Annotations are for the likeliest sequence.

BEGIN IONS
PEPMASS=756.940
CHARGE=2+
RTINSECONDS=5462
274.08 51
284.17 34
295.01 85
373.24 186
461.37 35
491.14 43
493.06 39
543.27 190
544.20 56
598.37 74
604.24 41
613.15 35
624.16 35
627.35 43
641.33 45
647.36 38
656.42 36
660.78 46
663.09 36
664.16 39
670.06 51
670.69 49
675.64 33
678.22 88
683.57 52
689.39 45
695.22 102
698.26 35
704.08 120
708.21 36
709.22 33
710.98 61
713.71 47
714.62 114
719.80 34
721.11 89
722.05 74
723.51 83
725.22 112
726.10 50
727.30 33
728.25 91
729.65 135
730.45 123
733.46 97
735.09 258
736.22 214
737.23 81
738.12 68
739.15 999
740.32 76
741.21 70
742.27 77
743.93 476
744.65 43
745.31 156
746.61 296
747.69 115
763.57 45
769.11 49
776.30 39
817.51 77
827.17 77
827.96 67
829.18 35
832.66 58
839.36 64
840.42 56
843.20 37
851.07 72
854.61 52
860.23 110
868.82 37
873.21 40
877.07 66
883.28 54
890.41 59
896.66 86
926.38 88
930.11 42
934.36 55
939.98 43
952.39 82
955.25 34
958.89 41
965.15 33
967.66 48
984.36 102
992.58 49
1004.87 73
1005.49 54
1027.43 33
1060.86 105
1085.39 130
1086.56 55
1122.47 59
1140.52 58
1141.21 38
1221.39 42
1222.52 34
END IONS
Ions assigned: 274.08 -> y2, 373.24 -> y3, 984.36 -> y9, 1085.39 -> y10, 743.93 -> b7, 1027.43 -> b10, 1140.52 -> b11, 952.39 -> b9-H2O, 1122.47 -> b11-H2O, 1221.39 -> b12-H2O, 543.27 -> y5 or y10++, 1086.56 -> y10 13C
Sequences that fit:
1. EQGLTSQLLGIVVR 90%
Calculated mass: 1511.8671 Da
Explained intensity: 17%
Observed mass: 1511.865 Da

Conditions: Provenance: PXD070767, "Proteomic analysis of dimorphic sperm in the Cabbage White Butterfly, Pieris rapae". Origin (species): Pieris rapae rapae. Sample details: health: wild-caught adult male. The protease here was trypsin. Instrument used: Orbitrap Fusion Lumos. Fragmentation used: CID. Fragments were measured at unit resolution, so match them within 0.5 m/z.